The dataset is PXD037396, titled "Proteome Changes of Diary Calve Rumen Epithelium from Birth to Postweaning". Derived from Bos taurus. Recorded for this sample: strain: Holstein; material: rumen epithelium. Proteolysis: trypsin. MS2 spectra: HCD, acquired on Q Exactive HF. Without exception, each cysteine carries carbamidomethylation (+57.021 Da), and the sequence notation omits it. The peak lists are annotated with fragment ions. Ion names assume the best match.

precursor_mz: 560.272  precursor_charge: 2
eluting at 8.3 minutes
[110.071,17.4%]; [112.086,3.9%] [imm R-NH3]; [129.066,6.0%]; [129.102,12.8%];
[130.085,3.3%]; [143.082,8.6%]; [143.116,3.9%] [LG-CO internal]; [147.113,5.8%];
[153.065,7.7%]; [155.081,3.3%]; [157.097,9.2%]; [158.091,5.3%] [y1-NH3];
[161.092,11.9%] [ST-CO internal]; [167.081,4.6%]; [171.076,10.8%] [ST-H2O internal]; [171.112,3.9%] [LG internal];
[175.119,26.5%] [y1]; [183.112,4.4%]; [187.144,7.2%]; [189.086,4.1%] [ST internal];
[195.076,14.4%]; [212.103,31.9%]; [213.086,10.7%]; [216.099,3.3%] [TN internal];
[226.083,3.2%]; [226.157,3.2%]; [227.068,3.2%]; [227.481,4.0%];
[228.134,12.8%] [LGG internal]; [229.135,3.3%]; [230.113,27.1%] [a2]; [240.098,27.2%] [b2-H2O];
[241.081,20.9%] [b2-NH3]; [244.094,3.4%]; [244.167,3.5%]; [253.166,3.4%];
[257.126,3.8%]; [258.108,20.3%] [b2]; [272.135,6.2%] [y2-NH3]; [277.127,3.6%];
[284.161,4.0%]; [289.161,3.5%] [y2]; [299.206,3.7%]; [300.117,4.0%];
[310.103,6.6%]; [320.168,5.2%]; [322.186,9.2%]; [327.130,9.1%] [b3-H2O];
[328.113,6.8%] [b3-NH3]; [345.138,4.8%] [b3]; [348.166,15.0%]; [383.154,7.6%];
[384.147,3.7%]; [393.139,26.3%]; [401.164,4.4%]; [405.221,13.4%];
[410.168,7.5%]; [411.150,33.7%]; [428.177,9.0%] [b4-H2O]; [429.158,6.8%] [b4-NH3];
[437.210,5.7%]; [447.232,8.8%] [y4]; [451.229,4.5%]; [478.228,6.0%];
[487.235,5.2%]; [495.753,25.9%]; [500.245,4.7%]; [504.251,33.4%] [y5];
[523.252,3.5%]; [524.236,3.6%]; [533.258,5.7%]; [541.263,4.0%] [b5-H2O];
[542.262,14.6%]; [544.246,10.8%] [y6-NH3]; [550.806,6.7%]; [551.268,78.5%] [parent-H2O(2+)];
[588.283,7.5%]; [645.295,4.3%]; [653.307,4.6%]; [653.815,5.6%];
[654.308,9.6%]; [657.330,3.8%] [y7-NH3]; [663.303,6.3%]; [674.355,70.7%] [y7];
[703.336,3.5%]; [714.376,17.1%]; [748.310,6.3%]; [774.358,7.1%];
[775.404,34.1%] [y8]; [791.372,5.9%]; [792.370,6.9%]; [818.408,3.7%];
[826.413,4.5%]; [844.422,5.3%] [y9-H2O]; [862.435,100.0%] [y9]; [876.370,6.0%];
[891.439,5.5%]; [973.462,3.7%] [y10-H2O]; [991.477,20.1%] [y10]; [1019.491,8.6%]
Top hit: QESTLGGGTNR
Estimated probability: 0.99
Alternative assignments: none found
Modified residues: none; Chemical formula: C43H74N16O19; Calculated mass: 1118.5316 Da; Explained intensity: 53%; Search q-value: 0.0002